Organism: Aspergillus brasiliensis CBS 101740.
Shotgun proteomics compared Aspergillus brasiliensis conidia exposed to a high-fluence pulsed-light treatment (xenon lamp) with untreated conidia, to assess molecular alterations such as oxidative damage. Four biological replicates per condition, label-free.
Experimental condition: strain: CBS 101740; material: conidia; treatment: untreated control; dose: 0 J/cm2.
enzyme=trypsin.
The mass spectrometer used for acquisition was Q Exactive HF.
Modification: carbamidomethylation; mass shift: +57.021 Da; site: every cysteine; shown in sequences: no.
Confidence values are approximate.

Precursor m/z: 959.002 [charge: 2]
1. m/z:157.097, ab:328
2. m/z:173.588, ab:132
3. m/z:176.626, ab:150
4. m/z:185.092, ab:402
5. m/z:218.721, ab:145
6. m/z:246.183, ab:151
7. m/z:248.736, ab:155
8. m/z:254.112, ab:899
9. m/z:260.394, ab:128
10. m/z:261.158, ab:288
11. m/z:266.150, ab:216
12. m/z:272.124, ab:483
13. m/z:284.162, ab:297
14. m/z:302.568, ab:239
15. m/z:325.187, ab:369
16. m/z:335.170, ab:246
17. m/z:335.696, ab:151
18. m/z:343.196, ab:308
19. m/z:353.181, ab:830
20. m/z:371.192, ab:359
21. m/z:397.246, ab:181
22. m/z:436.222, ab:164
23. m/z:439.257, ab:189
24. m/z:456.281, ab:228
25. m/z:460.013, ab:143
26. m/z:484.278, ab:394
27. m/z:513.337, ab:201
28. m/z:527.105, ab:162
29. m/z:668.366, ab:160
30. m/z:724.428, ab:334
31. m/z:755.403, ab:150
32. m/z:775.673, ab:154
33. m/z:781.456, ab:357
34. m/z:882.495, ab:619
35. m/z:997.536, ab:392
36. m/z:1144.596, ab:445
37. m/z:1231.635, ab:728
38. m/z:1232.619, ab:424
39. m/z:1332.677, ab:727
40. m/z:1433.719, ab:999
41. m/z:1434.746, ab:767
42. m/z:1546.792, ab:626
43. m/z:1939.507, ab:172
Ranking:
1. SPSVLTTSFDTGPNGPIVK (prob. 99%)
PTMs: none | Formula: C85H137N21O29 | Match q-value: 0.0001 | From protein: Isochorismatase-like domain-containing protein (ASPBRDRAFT_66469, A0A1L9UFA3) | Residues: 52-70 | Taxon: Aspergillus brasiliensis | Neutral mass: 1915.989 Da
Assigned peaks: a2 = 157.10 | b2 = 185.09 | y2 = 246.18 | b3-H2O = 254.11 | internal PSV-H2O = 266.15 | b3 = 272.12 | internal PSV = 284.16 | a4 = 343.20 | b4-H2O = 353.18 | b4 = 371.19 | internal PSVL = 397.25 | a5 = 456.28 | b5 = 484.28 | y5 = 513.34 | b7-H2O = 668.37 | y7 = 724.43 | b8-H2O = 755.40 | y8 = 781.46 | y9 = 882.50 | y10 = 997.54 | y11 = 1144.60 | y12 = 1231.64 | y13 = 1332.68 | y14 = 1433.72 | y15 = 1546.79